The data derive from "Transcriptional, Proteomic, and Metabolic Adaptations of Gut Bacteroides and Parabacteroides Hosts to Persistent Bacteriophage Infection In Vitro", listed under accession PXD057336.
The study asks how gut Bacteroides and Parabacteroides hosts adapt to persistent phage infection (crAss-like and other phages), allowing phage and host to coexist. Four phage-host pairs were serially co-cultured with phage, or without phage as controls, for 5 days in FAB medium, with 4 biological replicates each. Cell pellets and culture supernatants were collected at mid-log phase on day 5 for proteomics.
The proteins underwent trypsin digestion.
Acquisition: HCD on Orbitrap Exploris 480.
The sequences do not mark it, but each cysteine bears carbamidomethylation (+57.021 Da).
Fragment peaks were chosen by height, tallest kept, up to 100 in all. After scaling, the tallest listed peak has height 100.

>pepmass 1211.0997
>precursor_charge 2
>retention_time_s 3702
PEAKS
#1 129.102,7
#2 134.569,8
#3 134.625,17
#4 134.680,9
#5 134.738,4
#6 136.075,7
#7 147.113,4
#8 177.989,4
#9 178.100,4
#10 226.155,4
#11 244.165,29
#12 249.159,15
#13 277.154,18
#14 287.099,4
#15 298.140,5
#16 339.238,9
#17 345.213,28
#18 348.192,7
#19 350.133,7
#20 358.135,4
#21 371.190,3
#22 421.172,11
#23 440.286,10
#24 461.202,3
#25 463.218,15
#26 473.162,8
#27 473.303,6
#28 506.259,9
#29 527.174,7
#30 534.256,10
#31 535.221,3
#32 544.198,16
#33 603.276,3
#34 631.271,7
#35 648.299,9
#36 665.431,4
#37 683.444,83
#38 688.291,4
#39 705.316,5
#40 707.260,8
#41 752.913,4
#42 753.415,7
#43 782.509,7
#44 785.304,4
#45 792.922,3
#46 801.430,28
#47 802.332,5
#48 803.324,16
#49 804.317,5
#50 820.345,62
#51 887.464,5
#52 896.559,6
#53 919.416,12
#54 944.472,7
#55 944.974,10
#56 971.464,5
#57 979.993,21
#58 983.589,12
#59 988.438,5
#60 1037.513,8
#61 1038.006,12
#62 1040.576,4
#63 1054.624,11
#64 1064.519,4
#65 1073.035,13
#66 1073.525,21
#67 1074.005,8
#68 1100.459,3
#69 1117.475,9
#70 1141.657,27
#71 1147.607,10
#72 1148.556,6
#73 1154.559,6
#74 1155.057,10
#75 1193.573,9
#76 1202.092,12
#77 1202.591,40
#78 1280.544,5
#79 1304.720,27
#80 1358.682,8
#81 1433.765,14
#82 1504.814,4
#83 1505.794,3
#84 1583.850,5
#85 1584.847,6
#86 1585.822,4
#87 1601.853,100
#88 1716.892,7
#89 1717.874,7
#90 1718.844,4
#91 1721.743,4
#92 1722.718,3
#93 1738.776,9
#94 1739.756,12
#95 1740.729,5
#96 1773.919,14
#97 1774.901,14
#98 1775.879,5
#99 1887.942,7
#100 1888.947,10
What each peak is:
147.113: y1
244.165: y2
345.213: y3
473.303: y4
683.444: y6
782.509: y7
896.559: y8
983.589: y9
1054.624: y10
1141.657: y11
1304.720: y12
1433.765: y13
1504.814: y14
752.913: y14²⁺
1601.853: y15
801.430: y15²⁺
1716.892: y16
1773.919: y17
887.464: y17²⁺
1887.942: y18
944.472: y18²⁺
979.993: y19²⁺
1037.513: y20²⁺
1073.035: y21²⁺
1154.559: y22²⁺
277.154: b2
348.192: b3
463.218: b4
534.256: b5
648.299: b6
705.316: b7
820.345: b8
988.438: b10
1117.475: b11
1280.544: b12
1738.776: b17
129.102: y1-H2O
226.155: y2-H2O
665.431: y6-H2O
1583.850: y15-H2O
792.922: y15-NH3²⁺
1064.519: y21-NH3²⁺
631.271: b6-NH3
688.291: b7-NH3
802.332: b8-H2O
803.324: b8-NH3
1100.459: b11-NH3
1721.743: b17-NH3
249.159: a2
506.259: a5
1202.092: precursor-H2O²⁺
1202.591: precursor-NH3²⁺
287.099: internal NGD
298.140: internal PAE
339.238: internal PLK
350.133: internal YAD
358.135: internal DANG
421.172: internal YADA
440.286: internal PLKT
461.202: internal PAEY
136.075: imm. Y
944.974: y18²⁺ 13C
1038.006: y20²⁺ 13C
1155.057: y22²⁺ 13C
1584.847: y15-H2O 13C
1888.947: y18 13C
Plausible peptides: {"IYADANGDPAEYSASNVPLKTPK": "near certain, 99%"}
PTMs: none | Chemical formula: C107H165N27O37 | Error: -0.5 ppm | Backbone bonds with an ion: 21 of 22 | Order taken from the database: P18-L19